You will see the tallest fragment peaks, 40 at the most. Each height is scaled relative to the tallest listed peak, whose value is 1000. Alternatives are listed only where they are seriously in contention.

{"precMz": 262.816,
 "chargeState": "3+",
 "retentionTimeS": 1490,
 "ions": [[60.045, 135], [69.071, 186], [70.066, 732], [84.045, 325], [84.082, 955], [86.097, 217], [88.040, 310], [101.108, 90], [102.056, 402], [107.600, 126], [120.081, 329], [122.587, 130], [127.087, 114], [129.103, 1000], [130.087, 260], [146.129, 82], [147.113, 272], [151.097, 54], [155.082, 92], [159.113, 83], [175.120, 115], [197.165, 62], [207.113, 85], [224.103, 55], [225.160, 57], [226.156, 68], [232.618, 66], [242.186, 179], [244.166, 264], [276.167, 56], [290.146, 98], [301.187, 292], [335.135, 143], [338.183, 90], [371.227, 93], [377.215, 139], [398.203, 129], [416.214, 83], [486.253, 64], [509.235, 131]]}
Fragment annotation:
ion	m/z
y1	147.113
y2	244.166
y2(2+)	122.587
y3	301.187
y3(2+)	151.097
y4	416.214
b2	242.186
b3	371.227
b4	486.253
y1-18	129.103
y1-17	130.087
y2-18	226.156
y4-18	398.203
b2-17	225.160
a1	101.108
immonium P	70.066
immonium E-18	84.045
immonium K-17	84.082
immonium L/I	86.097
immonium D	88.040
immonium E	102.056
What it could be:
- KLEDGPK | 0.99
Mods: none
Measured neutral mass: 785.426 Da
Residues whose order the peaks leave open: K1-L2

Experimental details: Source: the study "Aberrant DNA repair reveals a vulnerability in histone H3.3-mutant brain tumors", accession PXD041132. Sample species: Homo sapiens. Sample conditions: strain: U2OS; material: cells (histone gel bands from total extract). Protein digestion was performed with trypsin. Instrument = Q Exactive HF; fragmentation = HCD.